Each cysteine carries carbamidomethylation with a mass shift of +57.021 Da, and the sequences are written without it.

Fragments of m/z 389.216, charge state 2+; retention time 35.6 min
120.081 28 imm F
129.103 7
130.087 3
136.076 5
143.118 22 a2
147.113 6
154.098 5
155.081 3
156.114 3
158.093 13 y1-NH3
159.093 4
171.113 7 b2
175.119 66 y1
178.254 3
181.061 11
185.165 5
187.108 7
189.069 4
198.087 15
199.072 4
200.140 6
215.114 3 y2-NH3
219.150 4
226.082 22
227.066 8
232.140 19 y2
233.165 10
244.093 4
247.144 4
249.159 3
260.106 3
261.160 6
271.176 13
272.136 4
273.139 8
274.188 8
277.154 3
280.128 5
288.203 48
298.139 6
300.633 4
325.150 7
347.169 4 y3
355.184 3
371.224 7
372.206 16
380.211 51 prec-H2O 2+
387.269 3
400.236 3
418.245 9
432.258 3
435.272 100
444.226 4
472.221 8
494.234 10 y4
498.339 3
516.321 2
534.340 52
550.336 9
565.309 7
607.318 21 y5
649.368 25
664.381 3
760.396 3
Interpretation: AVLFDGR
Conf.: confident, 98%
Close rivals: nothing close
Modifications: none
Molecular formula: C35H56N10O10
Cleavages seen: 5 of 6
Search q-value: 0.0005
Neutral mass: 776.417 Da
Order not fixed by the main ion series: A1-V2

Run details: The sample was sourced from Moorella thermoacetica ATCC 39073. Conditions of this sample: strain: ATCC 39073. Enzyme: trypsin. Spectra from Orbitrap Fusion Lumos, fragmentation method HCD.